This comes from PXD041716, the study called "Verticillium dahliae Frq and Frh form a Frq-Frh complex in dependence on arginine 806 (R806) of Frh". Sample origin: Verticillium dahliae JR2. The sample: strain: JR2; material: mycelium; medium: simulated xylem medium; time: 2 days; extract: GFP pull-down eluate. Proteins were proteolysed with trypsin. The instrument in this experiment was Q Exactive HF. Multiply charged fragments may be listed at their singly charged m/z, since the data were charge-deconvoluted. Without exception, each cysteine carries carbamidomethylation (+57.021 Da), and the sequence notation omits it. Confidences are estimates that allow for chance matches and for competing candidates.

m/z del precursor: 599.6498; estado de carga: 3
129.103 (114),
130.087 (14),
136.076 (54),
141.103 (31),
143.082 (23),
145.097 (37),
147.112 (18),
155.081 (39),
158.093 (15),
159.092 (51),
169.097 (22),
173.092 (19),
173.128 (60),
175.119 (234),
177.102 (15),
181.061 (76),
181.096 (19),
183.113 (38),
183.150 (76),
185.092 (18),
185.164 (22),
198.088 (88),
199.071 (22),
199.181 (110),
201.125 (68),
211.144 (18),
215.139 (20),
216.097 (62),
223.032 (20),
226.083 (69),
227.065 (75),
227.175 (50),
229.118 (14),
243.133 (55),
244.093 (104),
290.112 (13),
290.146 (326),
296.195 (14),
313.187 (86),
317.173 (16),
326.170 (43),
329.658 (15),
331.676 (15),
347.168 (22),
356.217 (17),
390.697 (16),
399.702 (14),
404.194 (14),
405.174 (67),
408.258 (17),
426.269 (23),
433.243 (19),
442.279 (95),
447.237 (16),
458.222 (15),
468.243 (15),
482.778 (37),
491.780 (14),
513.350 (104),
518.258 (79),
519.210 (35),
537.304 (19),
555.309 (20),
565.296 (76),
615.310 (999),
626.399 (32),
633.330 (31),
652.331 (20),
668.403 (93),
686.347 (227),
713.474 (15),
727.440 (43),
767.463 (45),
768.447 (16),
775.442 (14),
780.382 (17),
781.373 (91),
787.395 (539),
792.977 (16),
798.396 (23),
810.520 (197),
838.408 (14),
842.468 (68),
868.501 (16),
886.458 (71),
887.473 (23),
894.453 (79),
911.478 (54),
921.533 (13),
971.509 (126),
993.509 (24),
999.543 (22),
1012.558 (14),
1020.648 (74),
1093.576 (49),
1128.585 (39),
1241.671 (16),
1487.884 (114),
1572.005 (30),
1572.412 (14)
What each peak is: [(175.119, "y(1)"), (290.146, "y(2)"), (405.174, "y(3)"), (518.258, "y(4)"), (615.310, "y(5)"), (686.347, "y(6)"), (787.395, "y(7)"), (886.458, "y(8)"), (999.543, "y(9)"), (1128.585, "y(10)"), (1241.671, "y(11)"), (244.093, "b(2)"), (798.396, "b(7)"), (399.702, "b(7) 2+"), (911.478, "b(8)"), (158.093, "y(1)-NH3"), (226.083, "b(2)-H2O"), (227.065, "b(2)-NH3"), (652.331, "b(6)-NH3"), (780.382, "b(7)-H2O"), (781.373, "b(7)-NH3"), (390.697, "b(7)-H2O 2+"), (894.453, "b(8)-NH3"), (447.237, "b(8)-H2O 2+"), (1093.576, "b(10)-H2O"), (216.097, "a(2)"), (141.103, "AP-CO internal"), (145.097, "TA-CO internal"), (155.081, "TA-H2O internal"), (169.097, "AP internal"), (173.092, "TA internal"), (173.128, "VT-CO internal"), (183.113, "VT-H2O internal"), (183.150, "PL-CO internal"), (185.092, "PS internal"), (201.125, "VT internal"), (211.144, "PL internal"), (215.139, "IE-CO internal"), (229.118, "LD internal"), (243.133, "IE internal"), (313.187, "PSK internal"), (326.170, "PLD internal"), (356.217, "IEL internal"), (426.269, "PSKI internal")]
Best hit: QDPSKIELVTAPLDDR
How sure: confident
Monoisotopic mass: 1795.9316 Da
Precursor error: -2.2 ppm
Matched intensity: 63%
Cleavages seen: 12 of 15
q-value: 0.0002